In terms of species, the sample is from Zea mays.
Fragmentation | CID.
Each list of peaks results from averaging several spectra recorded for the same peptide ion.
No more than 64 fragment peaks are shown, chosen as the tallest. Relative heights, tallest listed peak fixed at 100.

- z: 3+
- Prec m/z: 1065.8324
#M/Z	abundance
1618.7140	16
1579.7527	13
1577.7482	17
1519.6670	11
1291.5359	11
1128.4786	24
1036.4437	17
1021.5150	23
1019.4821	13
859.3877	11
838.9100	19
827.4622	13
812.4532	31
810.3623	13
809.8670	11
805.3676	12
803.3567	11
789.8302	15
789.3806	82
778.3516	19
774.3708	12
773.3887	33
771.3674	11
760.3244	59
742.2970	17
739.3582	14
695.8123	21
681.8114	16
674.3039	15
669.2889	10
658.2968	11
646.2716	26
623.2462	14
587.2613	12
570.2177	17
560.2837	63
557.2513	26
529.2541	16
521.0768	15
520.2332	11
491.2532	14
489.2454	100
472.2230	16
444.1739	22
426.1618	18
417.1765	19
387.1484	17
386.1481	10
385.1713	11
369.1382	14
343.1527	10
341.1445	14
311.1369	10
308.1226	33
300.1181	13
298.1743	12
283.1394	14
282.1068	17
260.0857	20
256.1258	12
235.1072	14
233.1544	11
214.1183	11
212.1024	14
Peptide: SGYFDATKEEYVEVPSDSGITFNVAPNMK (confidence 90%)
Modified residues: none | Elemental formula: C142H211N33O49S | Monoisotopic mass: 3194.4754 Da | Bonds covered: 12 of 28 | Protein: 2,3-bisphosphoglycerate-independent phosphoglycerate mutase (P30792) | Residues: 374-402 | Species: Zea mays | Residues whose order the peaks leave open: S1-Y3, F4-D5, A6-T7, K8-E10, P15-I20, T21-F22, N23-V24, P26-K29
Interpreted peaks: y_4 (489.2454), y_5 +A (560.2837), y_7 +NV (773.3887), y_9 +TF (1021.5150), y_15 (1577.7482), y_15(2+) (789.3806), y_16(2+) +V (838.9100), b_3 +SGY (308.1226), b_5 +FD (570.2177), b_7 +AT (742.2970), b_10 +KEE (1128.4786), b_11 +Y (1291.5359), b_11(2+) (646.2716), b_12(2+) +V (695.8123), b_13 +E (1519.6670), b_13(2+) (760.3244), b_14 +V (1618.7140), b_14(2+) (809.8670), y_4-NH3 (472.2230), b_6-H2O (623.2462), int PN (212.1024), int NV (214.1183), int DSG (260.0857), int PSD-H2O (282.1068), int APN (283.1394), int PSD (300.1181), int YF (311.1369), int PSDS (387.1484), int YFD (426.1618), int PSDSG (444.1739), int YVEV (491.2532), int PSDSGI (557.2513), b_14(2+) M+1 (810.3623)